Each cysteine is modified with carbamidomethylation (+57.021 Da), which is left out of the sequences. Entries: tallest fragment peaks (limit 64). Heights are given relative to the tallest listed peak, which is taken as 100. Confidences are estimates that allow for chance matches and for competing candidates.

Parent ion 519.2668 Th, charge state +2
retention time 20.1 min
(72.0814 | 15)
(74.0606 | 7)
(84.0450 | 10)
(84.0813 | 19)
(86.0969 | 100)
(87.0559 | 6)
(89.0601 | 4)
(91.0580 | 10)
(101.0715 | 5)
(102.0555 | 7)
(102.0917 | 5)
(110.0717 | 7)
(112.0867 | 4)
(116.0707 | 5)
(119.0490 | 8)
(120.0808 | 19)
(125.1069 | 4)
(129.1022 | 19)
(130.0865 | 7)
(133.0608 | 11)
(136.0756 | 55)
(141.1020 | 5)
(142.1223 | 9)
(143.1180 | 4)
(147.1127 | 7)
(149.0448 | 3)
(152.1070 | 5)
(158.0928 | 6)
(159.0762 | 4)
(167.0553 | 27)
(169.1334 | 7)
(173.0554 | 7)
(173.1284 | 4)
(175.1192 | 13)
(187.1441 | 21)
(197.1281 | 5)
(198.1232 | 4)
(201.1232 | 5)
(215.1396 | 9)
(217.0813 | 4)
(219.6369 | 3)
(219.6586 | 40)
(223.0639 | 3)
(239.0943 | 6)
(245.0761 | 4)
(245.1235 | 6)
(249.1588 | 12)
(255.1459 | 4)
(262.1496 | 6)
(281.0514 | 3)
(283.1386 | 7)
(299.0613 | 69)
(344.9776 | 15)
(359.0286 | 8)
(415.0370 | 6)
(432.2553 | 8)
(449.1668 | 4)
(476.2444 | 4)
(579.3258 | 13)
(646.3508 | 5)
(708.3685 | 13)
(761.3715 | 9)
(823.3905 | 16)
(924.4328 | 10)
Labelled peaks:
74.06,immonium T
84.05,immonium E-H2O
86.10,immonium L/I
102.06,immonium E
112.09,immonium R-NH3
120.08,immonium F
158.09,y1-NH3
175.12,y1
187.14,a2
197.13,b2-H2O
215.14,b2
245.12,y2-NH3
262.15,y2
432.26,y4
449.17,internal-DEFG
579.33,y5
708.37,y6
823.39,y7
924.43,y8
Top candidate: LTDEFGISR (0.99)
Molecular formula: C45H72N12O16
Precursor error: +0.1 ppm
Explained intensity: 37%
Bond coverage: 7 of 8
From protein: Glucose-6-phosphate isomerase (GGI.R1, P18240)
Location: 273-281
Residues the ladder does not order: G6-I7

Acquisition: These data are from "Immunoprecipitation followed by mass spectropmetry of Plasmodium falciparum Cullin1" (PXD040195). Sample organism: Plasmodium falciparum 3D7. The sample: material: parasite lysate (asexual erythrocytic stages); genotype: GFP-expressing control; treatment: GFP-Trap immunoprecipitation; time: asynchronous culture; medium: RPMI 1640-albumax with human erythrocytes; extract: GFP-Trap eluate, in-gel tryptic digest. Digestion enzyme: trypsin. These are HCD spectra acquired on Q Exactive HF.